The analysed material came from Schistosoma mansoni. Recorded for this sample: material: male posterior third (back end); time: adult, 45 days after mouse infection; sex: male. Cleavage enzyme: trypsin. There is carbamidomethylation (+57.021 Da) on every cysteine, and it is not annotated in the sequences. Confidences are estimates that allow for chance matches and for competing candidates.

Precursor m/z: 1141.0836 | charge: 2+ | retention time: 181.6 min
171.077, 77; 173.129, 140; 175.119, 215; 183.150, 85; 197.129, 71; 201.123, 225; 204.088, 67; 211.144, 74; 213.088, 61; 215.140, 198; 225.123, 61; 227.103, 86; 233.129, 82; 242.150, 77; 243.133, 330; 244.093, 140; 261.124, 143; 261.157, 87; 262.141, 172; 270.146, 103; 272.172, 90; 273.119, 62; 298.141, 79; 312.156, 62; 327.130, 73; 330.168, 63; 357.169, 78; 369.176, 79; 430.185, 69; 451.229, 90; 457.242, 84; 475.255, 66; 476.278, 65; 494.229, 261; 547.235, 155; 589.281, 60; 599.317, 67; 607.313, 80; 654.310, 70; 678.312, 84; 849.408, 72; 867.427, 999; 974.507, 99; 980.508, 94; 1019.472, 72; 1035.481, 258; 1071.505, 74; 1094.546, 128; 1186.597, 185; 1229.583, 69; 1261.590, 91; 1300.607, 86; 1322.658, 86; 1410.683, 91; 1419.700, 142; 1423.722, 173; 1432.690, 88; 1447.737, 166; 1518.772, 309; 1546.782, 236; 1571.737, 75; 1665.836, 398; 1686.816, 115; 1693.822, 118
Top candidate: IELSSSLQTDINLPYLTMDK (very likely, 90%)
Mods: none | Intensity explained: 32% | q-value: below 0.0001 | Species: Schistosoma mansoni | Neutral mass: 2280.153 Da | Residues the ladder does not order: I1-E2, L3-Q8, D10-I11, P14-Y15, T17-M18, D19-K20
Peak labels:
mz,ion
215.140,a2
225.123,b2-H2O
243.133,b2
262.141,y2
475.255,int. PYLT
494.229,y4
607.313,y5
849.408,y7-H2O
867.427,y7
980.508,y8
1094.546,y9
1322.658,y11
1423.722,y12